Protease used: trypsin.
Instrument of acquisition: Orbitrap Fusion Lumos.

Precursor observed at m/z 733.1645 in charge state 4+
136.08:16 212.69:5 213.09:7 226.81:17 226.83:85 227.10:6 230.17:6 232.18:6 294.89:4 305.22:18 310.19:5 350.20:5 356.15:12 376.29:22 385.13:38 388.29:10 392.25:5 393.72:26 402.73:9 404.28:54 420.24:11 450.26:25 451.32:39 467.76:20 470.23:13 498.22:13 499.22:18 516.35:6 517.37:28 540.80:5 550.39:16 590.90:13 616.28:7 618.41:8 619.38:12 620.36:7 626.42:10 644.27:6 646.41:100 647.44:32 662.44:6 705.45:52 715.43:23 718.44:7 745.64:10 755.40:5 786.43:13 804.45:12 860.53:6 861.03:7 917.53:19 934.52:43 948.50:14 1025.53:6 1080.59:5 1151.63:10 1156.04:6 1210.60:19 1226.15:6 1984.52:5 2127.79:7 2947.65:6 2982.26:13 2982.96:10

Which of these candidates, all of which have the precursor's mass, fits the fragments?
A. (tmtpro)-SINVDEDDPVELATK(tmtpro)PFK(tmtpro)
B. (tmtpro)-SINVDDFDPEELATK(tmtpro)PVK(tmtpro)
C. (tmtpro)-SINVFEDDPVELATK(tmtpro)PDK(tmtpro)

B ((tmtpro)-SINVDDFDPEELATK(tmtpro)PVK(tmtpro)).

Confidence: very strong, 99%
Explained peaks: [(451.32, "y1+"), (550.39, "y2+"), (647.44, "y3+"), (590.90, "y5++"), (626.42, "y6++"), (860.53, "y10++"), (392.25, "b1+"), (619.38, "b3+"), (718.44, "b4+"), (948.50, "b6+"), (1210.60, "b8+"), (305.22, "whole tag"), (861.03, "y10++ isotope")]